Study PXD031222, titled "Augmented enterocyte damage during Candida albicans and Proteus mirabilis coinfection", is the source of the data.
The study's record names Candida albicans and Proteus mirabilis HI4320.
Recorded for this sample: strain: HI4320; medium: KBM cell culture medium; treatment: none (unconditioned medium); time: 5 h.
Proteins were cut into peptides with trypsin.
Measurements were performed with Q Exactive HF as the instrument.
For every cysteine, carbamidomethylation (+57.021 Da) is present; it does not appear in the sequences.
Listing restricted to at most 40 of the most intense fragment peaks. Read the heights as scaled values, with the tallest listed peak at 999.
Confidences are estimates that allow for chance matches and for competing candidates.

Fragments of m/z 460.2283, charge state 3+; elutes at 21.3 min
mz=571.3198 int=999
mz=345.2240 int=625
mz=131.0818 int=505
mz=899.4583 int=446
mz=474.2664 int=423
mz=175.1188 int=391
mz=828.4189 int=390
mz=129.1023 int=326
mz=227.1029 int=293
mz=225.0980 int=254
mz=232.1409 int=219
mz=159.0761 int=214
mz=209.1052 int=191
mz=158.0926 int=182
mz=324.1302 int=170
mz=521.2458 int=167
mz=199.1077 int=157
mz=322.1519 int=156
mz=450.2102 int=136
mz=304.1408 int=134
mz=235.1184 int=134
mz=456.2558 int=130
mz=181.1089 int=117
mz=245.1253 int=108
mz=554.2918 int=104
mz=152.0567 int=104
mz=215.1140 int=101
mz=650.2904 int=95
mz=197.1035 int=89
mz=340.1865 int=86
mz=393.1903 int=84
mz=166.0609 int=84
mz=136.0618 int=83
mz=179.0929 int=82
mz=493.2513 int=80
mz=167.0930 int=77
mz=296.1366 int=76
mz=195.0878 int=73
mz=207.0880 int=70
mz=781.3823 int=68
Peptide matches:
#1 GTPSHAGAEPELGR [very strong]
Mods: none; Formula: C57H91N19O21; Error: -0.4 ppm; Share of listed intensity explained: 82%; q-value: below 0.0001; Source protein: Probable aminohydrolase (PMI3674, B4EXM4); Observed mass: 1377.663 Da; Order not shown by the fragments: G1-T2, P3-H5, G7-E9
Marked peaks:
mz=571.3198 int=999 y5
mz=345.2240 int=625 y3
mz=131.0818 int=505 a2
mz=899.4583 int=446 y9
mz=474.2664 int=423 y4
mz=175.1188 int=391 y1
mz=828.4189 int=390 y8
mz=129.1023 int=326 n/a
mz=227.1029 int=293 internal-EP
mz=225.0980 int=254 internal-SH
mz=232.1409 int=219 y2
mz=159.0761 int=214 b2
mz=209.1052 int=191 internal-HA
mz=158.0926 int=182 y1-17
mz=324.1302 int=170 n/a
mz=521.2458 int=167 internal-PSHAGA
mz=199.1077 int=157 internal-TP
mz=322.1519 int=156 internal-PSH
mz=450.2102 int=136 internal-PSHAG
mz=304.1408 int=134 internal-PSH-18
mz=235.1184 int=134 n/a
mz=456.2558 int=130 y4-18
mz=181.1089 int=117 internal-HA-28
mz=245.1253 int=108 n/a
mz=554.2918 int=104 y5-17
mz=152.0567 int=104 n/a
mz=215.1140 int=101 y2-17
mz=650.2904 int=95 n/a
mz=197.1035 int=89 internal-SH-28
mz=340.1865 int=86 internal-PEL
mz=393.1903 int=84 internal-PSHA
mz=166.0609 int=84 n/a
mz=136.0618 int=83 n/a
mz=179.0929 int=82 n/a
mz=493.2513 int=80 n/a
mz=167.0930 int=77 n/a
mz=296.1366 int=76 internal-SHA
mz=195.0878 int=73 n/a
mz=207.0880 int=70 internal-SH-18
mz=781.3823 int=68 n/a